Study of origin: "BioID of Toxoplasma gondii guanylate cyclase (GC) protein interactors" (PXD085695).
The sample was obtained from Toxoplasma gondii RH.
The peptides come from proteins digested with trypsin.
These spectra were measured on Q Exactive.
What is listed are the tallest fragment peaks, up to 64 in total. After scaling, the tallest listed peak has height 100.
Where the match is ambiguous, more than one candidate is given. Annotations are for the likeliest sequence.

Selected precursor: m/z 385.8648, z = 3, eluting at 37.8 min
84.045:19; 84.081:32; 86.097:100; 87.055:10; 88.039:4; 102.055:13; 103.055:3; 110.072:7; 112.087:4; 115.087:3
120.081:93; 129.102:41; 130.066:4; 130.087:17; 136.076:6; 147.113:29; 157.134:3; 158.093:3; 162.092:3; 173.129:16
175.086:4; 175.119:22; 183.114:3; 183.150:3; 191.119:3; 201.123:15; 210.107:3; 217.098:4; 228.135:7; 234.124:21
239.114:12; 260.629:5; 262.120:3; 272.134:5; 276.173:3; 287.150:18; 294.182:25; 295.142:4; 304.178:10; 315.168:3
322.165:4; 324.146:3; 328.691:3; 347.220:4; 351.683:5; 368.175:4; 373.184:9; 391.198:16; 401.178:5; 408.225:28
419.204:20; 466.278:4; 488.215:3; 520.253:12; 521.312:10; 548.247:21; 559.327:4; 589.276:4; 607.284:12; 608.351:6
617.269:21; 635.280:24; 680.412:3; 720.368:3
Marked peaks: 147.113 y1+, 294.182 y2+, 408.225 y3+, 521.312 y4+, 304.178 b2+, 419.204 b3+, 210.107 b3++, 548.247 b4+, 635.280 b5+, 129.102 y1-H2O+, 130.087 y1-NH3+, 276.173 y2-H2O+, 391.198 y3-NH3+, 287.150 b2-NH3+, 617.269 b5-H2O+, 520.253 a4+, 607.284 a5+, 173.129 internal-SL-CO, 183.114 internal-SL-H2O, 201.123 internal-SL, 228.135 internal-LN, 234.124 internal-NF-CO, 262.120 internal-NF, 272.134 internal-RD, 315.168 internal-SLN, 401.178 internal-RDE, 84.045 imm(E-H2O), 84.081 imm(K-NH3), 86.097 imm(L/I), 87.055 imm(N), 88.039 imm(D), 102.055 imm(E), 112.087 imm(R-NH3), 120.081 imm(F)
Candidates:
1) FRDESLNFK [0.99]
Modified residues: none
Formula: C52H78N14O16
Theoretical neutral mass: 1154.5720 Da
Precursor error: +0.5 ppm
Share of listed intensity explained: 82%
Bond coverage: 7 of 8
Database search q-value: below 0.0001
Protein: ABC transporter, putative (BN1205_037500, B9Q0D3)
Taxon: Toxoplasma gondii
Precursor neutral mass: 1154.573 Da
Order not shown by the fragments: F1-R2